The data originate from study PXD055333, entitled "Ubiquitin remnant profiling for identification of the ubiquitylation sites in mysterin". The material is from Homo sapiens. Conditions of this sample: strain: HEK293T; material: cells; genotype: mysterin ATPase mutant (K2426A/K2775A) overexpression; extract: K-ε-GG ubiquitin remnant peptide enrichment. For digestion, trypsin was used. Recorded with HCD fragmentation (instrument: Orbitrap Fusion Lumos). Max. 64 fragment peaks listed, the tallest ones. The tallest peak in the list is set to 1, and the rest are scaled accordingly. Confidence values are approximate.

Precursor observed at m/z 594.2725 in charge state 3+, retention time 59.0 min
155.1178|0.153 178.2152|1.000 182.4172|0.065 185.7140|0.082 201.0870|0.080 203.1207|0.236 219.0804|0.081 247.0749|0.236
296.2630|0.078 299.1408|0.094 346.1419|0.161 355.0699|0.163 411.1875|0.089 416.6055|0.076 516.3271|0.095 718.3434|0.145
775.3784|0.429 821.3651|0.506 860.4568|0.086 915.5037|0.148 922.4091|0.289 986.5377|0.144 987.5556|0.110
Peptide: MDVVDGK(+114.04)TPMSAEMR
Match confidence: strong, 90%
Monoisotopic mass: 1779.7954 Da
Mass error: +0.2 ppm
Intensity explained: 33%
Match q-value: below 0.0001
Observed mass: 1779.796 Da
Order not shown by the fragments: M1-D2, V4-K7, P9-R15
Annotation: {"821.3651": "y7", "411.1875": "y7++", "922.4091": "y8 +T", "718.3434": "y12++", "247.0749": "b2 +MD", "346.1419": "b3 +V", "219.0804": "a2"}